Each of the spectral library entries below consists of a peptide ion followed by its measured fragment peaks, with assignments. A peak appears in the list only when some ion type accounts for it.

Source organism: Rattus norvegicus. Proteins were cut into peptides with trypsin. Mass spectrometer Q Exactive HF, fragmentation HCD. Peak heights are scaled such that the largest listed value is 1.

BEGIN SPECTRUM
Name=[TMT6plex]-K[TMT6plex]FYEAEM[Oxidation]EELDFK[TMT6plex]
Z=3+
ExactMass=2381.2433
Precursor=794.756
102.056, 0.133 imm. E
120.081, 0.122 imm. F
136.076, 0.263 imm. Y
230.171, 0.403 cleaved tag
376.276, 1.000 y1
513.808, 0.092 b4²⁺
523.346, 0.247 y2
549.325, 0.066 b5²⁺
613.846, 0.178 b6²⁺
638.373, 0.497 y3
751.464, 0.109 y4
773.425, 0.602 precursor-CH4SO³⁺
788.749, 0.062 precursor-H2O³⁺
816.411, 0.088 b9²⁺
880.500, 0.063 y5
END SPECTRUM
Confidence: 99%

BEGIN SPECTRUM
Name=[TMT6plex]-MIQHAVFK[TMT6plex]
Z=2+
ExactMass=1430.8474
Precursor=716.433
101.072, 0.123 imm. Q
110.072, 0.653 imm. H
120.081, 0.164 imm. F
230.171, 1.000 cleaved tag
333.219, 0.116 a1
361.211, 0.322 b1
376.277, 0.779 y1
446.305, 0.075 a2
474.297, 0.275 b2
523.345, 0.322 y2
602.361, 0.288 b3
622.414, 0.199 y3
693.453, 0.291 y4
707.915, 0.102 precursor-NH3²⁺
739.411, 0.175 b4
810.450, 0.187 b5
830.511, 0.256 y5
909.533, 0.106 b6
958.574, 0.121 y6
1071.665, 0.077 y7
END SPECTRUM
Confidence: 99%

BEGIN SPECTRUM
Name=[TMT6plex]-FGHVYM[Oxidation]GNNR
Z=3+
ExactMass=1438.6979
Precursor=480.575
104.053, 0.062 imm. M
110.072, 1.000 imm. H
112.087, 0.118 imm. R-NH3
120.081, 0.073 imm. F
136.076, 0.352 imm. Y
158.092, 0.085 y1-NH3
175.119, 0.371 y1
230.171, 0.644 cleaved tag
286.163, 0.288 b3²⁺
434.258, 0.199 b2
460.223, 0.205 y4
571.321, 0.527 b3
607.263, 0.110 y5
706.326, 0.336 y6-CH4SO
770.325, 0.088 y6
END SPECTRUM
Confidence: 99%

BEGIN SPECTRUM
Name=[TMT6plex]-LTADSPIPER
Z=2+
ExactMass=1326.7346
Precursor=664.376
158.093, 0.135 y1-NH3
175.119, 0.815 y1
230.170, 1.000 cleaved tag
315.261, 0.215 a1
343.254, 0.442 b1
384.189, 0.161 y3-NH3
401.214, 0.089 y3
630.368, 0.451 b4
698.384, 0.486 y6
717.403, 0.158 b5
927.544, 0.128 b7
985.506, 0.136 y9
END SPECTRUM
Confidence: 99%

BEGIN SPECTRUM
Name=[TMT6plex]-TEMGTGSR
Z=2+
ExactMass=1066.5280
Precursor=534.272
112.087, 0.341 imm. R-NH3
157.109, 0.089 y1-H2O
158.093, 0.265 y1-NH3
175.119, 1.000 y1
230.171, 0.661 cleaved tag
245.125, 0.106 y2-NH3
331.217, 0.094 b1
460.260, 0.160 b2
525.268, 0.644 precursor-H2O²⁺
608.281, 0.153 y6
737.323, 0.101 y7
749.369, 0.078 b5
806.388, 0.143 b6
END SPECTRUM
Confidence: 99%